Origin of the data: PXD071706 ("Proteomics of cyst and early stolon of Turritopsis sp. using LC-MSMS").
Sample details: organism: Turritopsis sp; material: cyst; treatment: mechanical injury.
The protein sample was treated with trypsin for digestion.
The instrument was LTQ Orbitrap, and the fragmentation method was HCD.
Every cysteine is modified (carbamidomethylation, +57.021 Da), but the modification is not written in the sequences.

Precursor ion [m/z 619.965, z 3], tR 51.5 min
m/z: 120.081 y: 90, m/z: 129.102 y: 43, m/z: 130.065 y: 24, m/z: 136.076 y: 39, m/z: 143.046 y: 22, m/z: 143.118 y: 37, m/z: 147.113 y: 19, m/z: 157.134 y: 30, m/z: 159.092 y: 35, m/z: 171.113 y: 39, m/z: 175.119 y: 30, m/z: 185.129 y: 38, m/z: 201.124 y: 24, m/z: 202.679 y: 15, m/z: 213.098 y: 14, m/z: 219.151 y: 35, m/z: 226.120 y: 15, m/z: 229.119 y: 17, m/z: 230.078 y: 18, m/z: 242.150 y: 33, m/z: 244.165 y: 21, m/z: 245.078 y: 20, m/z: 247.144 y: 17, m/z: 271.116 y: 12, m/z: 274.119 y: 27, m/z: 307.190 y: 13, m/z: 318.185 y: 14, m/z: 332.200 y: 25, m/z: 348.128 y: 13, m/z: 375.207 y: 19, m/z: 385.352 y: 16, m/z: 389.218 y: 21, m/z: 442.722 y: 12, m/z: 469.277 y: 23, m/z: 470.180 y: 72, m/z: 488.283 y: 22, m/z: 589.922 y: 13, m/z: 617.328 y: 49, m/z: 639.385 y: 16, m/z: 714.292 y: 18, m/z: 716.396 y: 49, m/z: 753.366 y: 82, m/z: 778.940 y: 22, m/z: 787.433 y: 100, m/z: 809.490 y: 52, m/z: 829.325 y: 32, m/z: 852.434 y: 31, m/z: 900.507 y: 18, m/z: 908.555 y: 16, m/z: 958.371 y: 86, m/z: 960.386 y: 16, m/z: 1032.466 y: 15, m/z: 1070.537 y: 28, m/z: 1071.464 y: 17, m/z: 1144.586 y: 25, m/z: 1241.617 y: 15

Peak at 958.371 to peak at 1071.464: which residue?
Measured gap 113.093 versus residue mass 113.084: a match to leucine or isoleucine (L/I).

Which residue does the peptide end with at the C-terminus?
Arginine, symbol R.

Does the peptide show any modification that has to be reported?
No, there is none to report.

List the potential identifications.
HSMNPFDEIAVEEAIR, firm, 99%

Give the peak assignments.
120.081 is imm. F; 175.119 is y1+; 470.180 is b4+; 488.283 is y4+; 617.328 is y5+; 714.292 is b6+; 716.396 is y6+; 787.433 is y7+; 829.325 is b7+; 900.507 is y8+; 958.371 is b8+; 1071.464 is b9+; 1144.586 is y10+

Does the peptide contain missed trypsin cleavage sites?
Missed cleavages: none.